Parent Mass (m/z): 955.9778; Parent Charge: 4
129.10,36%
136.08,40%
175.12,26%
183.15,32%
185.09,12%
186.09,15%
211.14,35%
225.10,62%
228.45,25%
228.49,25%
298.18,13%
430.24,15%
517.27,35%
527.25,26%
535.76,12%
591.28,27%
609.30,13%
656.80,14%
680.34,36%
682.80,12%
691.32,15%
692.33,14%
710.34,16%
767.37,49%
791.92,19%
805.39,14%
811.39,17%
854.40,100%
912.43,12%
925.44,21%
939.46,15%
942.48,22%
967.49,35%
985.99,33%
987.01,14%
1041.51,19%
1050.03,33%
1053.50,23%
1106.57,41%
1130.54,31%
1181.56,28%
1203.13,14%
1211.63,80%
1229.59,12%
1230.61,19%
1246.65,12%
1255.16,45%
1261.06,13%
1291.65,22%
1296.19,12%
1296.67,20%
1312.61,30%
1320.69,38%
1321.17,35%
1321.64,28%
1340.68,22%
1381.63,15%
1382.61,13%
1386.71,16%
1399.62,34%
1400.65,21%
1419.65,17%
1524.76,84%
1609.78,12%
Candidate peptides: {"SHPSLSTTNQQMSPIIQSGSSKPSPIYISSYSSPAR": "99%"}
Modifications: none
Formula: C164H262N46O57S
Mass error: +2.2 ppm
Explained intensity: 76%
Source protein: Isoform 2 of Plakophilin-4 (PKP4, Q99569-2)
Location: 1025-1060
Measured neutral mass: 3819.882 Da
Order taken from the database: S1-H2, P3-S6, P14-I15, G19-S20, S21-K22, P23-S24, P25-I26, S33-A35
Fragment matches:
  175.12 y1
  430.24 y4
  517.27 y5
  680.34 y6
  767.37 y7
  854.40 y8
  967.49 y9
  1130.54 y10
  1340.68 y12
  1524.76 y14
  942.48 y18++
  985.99 y19++
  1050.03 y20++
  1106.57 y21++
  1211.63 y23++
  1255.16 y24++
  1320.69 y25++
  225.10 b2
  609.30 b6
  710.34 b7
  811.39 b8
  925.44 b9
  1053.50 b10
  527.25 b10++
  1181.56 b11
  591.28 b11++
  1312.61 b12
  656.80 b12++
  1399.62 b13
  1609.78 b15
  805.39 b15++
  1041.51 b20++
  1203.13 y23-NH3++
  1246.65 y24-NH3++
  692.33 b7-H2O
  1381.63 b13-H2O
  1382.61 b13-NH3
  691.32 b13-H2O++
  183.15 PI-CO internal
  185.09 PS internal
  211.14 PI internal
  298.18 PSL internal
  136.08 immonium Y

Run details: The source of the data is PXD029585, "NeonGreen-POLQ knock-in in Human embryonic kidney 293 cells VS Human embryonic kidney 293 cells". The sample was taken from Homo sapiens. Experimental condition: strain: HEK-293T; material: nuclear extract; extract: mNeonGreen-Trap immunoprecipitation. For digestion, trypsin was used. Acquisition: HCD on Orbitrap Exploris 480.